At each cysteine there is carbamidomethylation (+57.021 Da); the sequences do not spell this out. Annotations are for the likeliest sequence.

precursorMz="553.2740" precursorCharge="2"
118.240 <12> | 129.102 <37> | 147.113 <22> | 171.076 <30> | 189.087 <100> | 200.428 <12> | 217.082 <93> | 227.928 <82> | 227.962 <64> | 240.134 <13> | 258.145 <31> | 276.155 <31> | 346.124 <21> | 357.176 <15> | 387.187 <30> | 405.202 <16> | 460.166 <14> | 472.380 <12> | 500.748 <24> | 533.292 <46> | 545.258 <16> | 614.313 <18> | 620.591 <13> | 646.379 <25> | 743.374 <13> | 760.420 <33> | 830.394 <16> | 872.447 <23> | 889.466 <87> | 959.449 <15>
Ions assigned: 129.102 = y1-18 | 147.113 = y1 | 189.087 = a2 | 217.082 = b2 | 258.145 = y2-18 | 276.155 = y2 | 346.124 = b3 | 357.176 = ENI internal | 387.187 = y3-18 | 405.202 = y3 | 460.166 = b4 | 500.748 = y8-18^2+ | 533.292 = y4 | 646.379 = y5 | 760.420 = y6 | 830.394 = b7 | 872.447 = y7-17 | 889.466 = y7 | 959.449 = b8
Rank 1: SEENIKEEK
Confidence in the match: near certain, 99%
PTMs: none; Mass error: +3.2 ppm; Bonds covered: 7 of 8; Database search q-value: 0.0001; Neutral mass: 1104.533 Da

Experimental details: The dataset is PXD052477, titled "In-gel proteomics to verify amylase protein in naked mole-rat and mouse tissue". Species in the dataset: Mus musculus and Heterocephalus glaber. Sample details: extract: in-gel tryptic digest. Digestion: trypsin. MS instrument: Orbitrap Exploris 480 | fragmentation: HCD.